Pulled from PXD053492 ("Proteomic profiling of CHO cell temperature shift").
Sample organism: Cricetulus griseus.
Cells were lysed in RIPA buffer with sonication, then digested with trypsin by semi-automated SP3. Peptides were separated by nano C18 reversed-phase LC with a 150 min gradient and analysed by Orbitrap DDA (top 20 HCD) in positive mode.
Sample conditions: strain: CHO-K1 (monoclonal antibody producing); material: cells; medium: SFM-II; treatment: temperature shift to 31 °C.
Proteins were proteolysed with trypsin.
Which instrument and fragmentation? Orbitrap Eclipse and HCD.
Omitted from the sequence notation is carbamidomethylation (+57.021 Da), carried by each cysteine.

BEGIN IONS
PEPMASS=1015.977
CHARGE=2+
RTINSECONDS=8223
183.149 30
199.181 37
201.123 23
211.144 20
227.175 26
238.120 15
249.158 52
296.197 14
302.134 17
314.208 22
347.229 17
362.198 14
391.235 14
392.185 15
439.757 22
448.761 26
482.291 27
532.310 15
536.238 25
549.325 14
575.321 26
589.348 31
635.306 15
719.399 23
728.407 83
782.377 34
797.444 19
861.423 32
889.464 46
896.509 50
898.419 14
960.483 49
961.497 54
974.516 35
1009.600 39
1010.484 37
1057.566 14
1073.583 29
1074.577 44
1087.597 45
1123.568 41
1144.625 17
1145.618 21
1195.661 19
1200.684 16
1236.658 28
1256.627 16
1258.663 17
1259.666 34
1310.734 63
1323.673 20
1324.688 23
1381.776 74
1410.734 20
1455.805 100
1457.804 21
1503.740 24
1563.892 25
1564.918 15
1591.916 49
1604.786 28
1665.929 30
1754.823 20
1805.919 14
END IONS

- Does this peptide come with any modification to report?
  Modifications to report: none.

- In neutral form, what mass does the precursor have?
  Using (m/z − 1.00728) × 2, the mass is 2029.939 Da.

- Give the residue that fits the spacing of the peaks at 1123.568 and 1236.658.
  The match is leucine or isoleucine (L/I): gap 113.090, residue mass 113.084.

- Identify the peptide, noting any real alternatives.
  LYDDNSSLLDIFVEMEK
Posterior probability: 99%
Also possible: none

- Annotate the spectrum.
  536.238 y4, 635.306 y5, 782.377 y6, 1010.484 y8, 1123.568 y9, 1236.658 y10, 1323.673 y11, 1410.734 y12, 1754.823 y15, 392.185 b3, 249.158 a2
Likely also present: LISLTDENALAGNEELTVK/2 at m/z 1015.53, with 227.175 b2, 314.208 b3, 347.229 y3, 889.464 y8, 1073.583 y10, 1144.625 y11, 1258.663 y12